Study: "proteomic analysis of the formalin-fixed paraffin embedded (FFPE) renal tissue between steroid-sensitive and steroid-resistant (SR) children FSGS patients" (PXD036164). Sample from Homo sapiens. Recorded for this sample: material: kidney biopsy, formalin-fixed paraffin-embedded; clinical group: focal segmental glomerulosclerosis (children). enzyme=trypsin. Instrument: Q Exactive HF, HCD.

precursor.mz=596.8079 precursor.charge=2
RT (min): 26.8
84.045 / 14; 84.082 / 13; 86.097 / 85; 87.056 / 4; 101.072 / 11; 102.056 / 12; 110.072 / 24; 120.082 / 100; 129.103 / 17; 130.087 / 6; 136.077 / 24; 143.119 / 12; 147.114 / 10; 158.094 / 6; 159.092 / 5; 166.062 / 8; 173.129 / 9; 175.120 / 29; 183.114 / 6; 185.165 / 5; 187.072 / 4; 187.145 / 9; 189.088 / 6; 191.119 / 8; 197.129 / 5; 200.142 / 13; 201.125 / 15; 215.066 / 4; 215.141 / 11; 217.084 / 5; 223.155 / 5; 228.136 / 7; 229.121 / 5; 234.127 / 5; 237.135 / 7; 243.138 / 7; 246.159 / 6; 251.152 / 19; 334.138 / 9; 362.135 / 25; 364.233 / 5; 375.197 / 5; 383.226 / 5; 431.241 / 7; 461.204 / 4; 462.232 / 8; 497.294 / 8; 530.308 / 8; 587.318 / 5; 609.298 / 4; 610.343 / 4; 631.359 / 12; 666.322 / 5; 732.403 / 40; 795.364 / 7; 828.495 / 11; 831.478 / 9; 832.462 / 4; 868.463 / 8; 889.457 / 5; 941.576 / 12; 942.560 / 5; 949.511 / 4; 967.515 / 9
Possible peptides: {"[+27.9949]-GEFVTTVQQR": "85%"}
Elemental formula: C51H81N15O18
Calculated mass: 1191.5884 Da
Precursor mass error: +10.8 ppm
Intensity explained: 38%
Bond coverage: 7 of 9
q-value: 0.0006
Protein: Malate dehydrogenase, cytoplasmic (MDH1, P40925)
Precursor neutral mass: 1191.601 Da
What each peak is: 120.082 [imm. F], 732.403 [y6], 175.120 [y1], 362.135 [b3], 84.045 [imm. E-H2O], 631.359 [y5], 102.056 [imm. E], 101.072 [imm. Q], 831.478 [y7], 334.138 [a3], 530.308 [y4], 431.241 [y3], 158.094 [y1-NH3], 215.066 [b2], 187.072 [a2], 461.204 [b4]